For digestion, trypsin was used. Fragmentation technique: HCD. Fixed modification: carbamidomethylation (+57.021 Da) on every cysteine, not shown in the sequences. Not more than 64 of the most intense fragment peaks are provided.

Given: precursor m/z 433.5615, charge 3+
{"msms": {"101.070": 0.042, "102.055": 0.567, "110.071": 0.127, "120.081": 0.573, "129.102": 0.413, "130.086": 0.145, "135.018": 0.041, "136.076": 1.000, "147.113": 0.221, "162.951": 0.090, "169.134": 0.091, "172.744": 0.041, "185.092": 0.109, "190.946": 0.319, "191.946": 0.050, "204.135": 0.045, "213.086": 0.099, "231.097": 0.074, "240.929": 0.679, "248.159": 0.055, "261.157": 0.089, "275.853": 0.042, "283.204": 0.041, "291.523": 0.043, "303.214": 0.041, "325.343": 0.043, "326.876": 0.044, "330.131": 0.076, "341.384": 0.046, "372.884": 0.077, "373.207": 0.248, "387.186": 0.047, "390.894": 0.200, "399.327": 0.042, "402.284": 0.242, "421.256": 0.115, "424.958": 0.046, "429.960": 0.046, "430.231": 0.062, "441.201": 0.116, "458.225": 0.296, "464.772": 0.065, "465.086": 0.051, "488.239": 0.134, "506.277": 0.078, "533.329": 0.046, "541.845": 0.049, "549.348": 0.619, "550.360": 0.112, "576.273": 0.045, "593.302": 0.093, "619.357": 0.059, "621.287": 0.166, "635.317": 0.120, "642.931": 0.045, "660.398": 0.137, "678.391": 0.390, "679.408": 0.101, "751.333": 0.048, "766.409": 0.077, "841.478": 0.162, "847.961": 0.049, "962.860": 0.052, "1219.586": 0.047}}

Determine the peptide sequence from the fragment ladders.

Precursor record: m/z 433.5615 | charge 3+ | neutral mass 1297.663 Da.

From a start of water plus a proton (19.018), the y ions read from the C-terminal end:
y1 147.113: +128.095 = K
y2 303.214: +156.101 = R
y3 402.284: +99.070 = V
y4 549.348: +147.064 = F
y5 678.391: +129.043 = E
Whole peptide (MH+) minus the last y ion: 620.28 = a gap, left open

Series: b; read from: N-terminus; start: a proton (1.007):
b(n) 387.186: +386.179 = a gap, left open
b(n) 458.225: +71.039 = A
b(n) 621.287: +163.062 = Y

Combined: [gap 386.179]AYEFVRK. These steps give only the mass of each gap.

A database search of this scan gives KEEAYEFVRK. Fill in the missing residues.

KEE accounts for the 386.179 gap (calc. 386.180).
Peptide mass: 1297.667 Da (calculated).

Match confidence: 99%
Annotation: [(102.055, "imm(E)"), (120.081, "imm(F)"), (129.102, "y1-H2O"), (130.086, "y1-NH3"), (136.076, "imm(Y)"), (147.113, "y1"), (185.092, "b3-H2O++"), (303.214, "y2"), (330.131, "internal EEA"), (387.186, "b3"), (402.284, "y3"), (430.231, "a4"), (441.201, "b4-NH3"), (458.225, "b4"), (549.348, "y4"), (621.287, "b5"), (678.391, "y5")]